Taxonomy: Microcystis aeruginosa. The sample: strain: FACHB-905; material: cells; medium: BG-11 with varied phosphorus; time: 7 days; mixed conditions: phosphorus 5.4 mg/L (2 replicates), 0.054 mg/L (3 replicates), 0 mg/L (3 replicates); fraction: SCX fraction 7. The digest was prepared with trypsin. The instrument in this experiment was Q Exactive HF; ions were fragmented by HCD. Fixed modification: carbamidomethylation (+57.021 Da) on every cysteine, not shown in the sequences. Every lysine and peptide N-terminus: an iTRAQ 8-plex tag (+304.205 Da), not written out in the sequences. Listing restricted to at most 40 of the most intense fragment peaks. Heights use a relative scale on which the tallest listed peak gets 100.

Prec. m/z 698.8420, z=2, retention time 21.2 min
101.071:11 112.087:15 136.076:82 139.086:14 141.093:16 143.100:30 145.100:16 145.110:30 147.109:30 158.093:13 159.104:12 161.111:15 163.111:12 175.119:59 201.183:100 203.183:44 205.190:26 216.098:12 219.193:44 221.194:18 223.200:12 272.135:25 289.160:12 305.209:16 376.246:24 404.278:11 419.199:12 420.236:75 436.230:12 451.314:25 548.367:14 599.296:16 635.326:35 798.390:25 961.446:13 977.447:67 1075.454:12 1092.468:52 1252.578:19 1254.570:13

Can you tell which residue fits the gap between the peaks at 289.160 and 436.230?
Spacing 147.070 -> phenylalanine (F), residue mass 147.068.

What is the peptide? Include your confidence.
DSQYYFNR
Estimated confidence: 0.99
Competing matches: none

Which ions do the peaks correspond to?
{"175.119": "y1", "289.160": "y2", "436.230": "y3", "599.296": "y4", "977.447": "y7", "420.236": "b1", "635.326": "b3", "798.390": "b4", "961.446": "b5", "158.093": "y1-17", "272.135": "y2-17", "419.199": "y3-17", "216.098": "internal-SQ", "101.071": "Imm-Q", "112.087": "Imm-R-17", "136.076": "Imm-Y", "305.209": "whole tag"}